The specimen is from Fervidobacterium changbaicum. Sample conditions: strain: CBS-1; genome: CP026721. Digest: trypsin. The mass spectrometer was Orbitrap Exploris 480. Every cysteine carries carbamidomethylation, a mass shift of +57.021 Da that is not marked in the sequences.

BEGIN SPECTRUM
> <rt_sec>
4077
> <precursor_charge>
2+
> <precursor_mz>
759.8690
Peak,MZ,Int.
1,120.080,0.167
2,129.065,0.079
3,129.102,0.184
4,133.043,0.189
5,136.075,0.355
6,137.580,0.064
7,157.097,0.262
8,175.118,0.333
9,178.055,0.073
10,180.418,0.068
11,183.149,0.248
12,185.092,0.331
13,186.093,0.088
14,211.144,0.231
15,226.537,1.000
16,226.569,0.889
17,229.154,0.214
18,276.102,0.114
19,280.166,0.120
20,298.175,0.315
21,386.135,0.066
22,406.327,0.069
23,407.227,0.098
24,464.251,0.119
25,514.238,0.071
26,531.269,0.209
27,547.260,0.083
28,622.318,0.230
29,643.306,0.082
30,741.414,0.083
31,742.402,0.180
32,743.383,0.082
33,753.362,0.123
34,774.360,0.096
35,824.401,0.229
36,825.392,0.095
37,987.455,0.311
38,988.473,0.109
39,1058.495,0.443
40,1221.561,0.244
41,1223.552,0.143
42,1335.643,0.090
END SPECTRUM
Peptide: SPLYAYAMGTGPYK (high)
Molecular formula: C71H103N15O20S | Calculated monoisotopic mass: 1517.7225 Da | Precursor error: +0.7 ppm | Backbone bonds with an ion: 9 of 13 | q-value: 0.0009 | Protein match: ABC transporter substrate-binding protein (CBS1_09695, A0ABX5QTY2) | Organism: Fervidobacterium changbaicum
Assigned peaks: {"407.227": "y3", "464.251": "y4", "622.318": "y6", "753.362": "y7", "824.401": "y8", "987.455": "y9", "1058.495": "y10", "1221.561": "y11", "185.092": "b2", "298.175": "b3", "129.102": "y1-H2O", "280.166": "b3-H2O", "157.097": "a2", "136.075": "Imm-Y", "186.093": "b2 13C"}